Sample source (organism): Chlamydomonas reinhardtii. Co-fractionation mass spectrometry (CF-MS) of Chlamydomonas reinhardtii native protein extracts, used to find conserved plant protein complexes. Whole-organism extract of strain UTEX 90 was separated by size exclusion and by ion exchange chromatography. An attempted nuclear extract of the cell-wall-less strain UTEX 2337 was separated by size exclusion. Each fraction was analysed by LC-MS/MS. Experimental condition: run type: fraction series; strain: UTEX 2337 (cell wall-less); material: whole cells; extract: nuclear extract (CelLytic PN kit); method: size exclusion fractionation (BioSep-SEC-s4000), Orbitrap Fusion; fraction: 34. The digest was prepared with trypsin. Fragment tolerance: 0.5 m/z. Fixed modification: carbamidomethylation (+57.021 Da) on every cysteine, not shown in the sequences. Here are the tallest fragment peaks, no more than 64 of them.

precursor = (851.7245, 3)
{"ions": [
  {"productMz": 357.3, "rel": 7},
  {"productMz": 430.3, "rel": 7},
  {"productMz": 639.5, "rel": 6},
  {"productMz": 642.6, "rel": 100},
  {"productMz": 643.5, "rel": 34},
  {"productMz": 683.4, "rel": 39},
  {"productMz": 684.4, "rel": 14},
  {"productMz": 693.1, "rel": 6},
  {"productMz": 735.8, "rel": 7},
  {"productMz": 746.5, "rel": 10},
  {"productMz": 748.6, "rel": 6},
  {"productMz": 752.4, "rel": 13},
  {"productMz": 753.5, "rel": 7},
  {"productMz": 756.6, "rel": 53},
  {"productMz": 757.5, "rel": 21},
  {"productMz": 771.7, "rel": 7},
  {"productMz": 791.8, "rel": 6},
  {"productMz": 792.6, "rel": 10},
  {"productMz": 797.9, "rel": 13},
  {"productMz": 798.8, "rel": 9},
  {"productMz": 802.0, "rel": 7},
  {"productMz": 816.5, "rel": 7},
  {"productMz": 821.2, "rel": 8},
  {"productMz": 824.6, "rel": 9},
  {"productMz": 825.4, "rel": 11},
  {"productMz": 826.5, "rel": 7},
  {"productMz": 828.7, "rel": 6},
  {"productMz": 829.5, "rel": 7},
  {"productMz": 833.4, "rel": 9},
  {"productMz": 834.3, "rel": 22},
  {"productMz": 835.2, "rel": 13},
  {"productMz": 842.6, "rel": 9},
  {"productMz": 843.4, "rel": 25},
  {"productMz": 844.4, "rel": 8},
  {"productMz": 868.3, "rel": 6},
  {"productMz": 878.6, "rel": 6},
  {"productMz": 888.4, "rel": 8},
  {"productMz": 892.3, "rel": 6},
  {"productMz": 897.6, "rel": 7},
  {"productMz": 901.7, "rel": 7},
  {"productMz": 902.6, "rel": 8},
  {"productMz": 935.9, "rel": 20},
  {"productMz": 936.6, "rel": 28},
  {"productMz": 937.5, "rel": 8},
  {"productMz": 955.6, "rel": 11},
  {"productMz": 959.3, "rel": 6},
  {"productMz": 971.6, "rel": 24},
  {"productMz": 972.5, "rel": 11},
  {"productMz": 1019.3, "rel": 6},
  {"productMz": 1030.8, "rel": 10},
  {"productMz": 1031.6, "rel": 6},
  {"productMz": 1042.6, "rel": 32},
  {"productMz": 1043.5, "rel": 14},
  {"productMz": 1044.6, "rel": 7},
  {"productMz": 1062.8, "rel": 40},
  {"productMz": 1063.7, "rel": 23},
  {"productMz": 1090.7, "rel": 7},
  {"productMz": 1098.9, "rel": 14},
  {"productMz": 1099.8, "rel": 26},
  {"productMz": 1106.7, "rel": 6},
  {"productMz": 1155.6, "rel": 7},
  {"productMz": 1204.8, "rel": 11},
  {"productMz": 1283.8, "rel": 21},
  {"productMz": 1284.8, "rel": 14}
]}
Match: WGIPGGAICEGADNIAQCPRPWQ - very high, 99%
Mods: only the fixed ones | Molecular formula: C111H165N33O33S2 | Mass error: -6.7 ppm | Matched intensity: 50% | Bond coverage: 10 of 22 | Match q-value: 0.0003 | Protein's organism: Chlamydomonas reinhardtii | Observed mass: 2552.152 Da | Order not fixed by the main ion series: W1-I3, P4-A7, C9-A12, N14-I15, P19-R20, P21-Q23
What each peak is: {"642.6": "b13++", "756.6": "b15++", "1062.8": "b20++", "683.4": "y5", "1042.6": "y8", "843.4": "y6", "971.6": "y7", "935.9": "b18++", "684.4": "y5 isotope", "1098.9": "y20++", "1043.5": "y8 isotope", "752.4": "b8", "825.4": "y6-H2O", "972.5": "y7 isotope", "844.4": "y6 isotope", "753.5": "b8 isotope", "901.7": "y15++", "357.3": "b3", "430.3": "y3", "693.1": "y11++", "639.5": "b7"}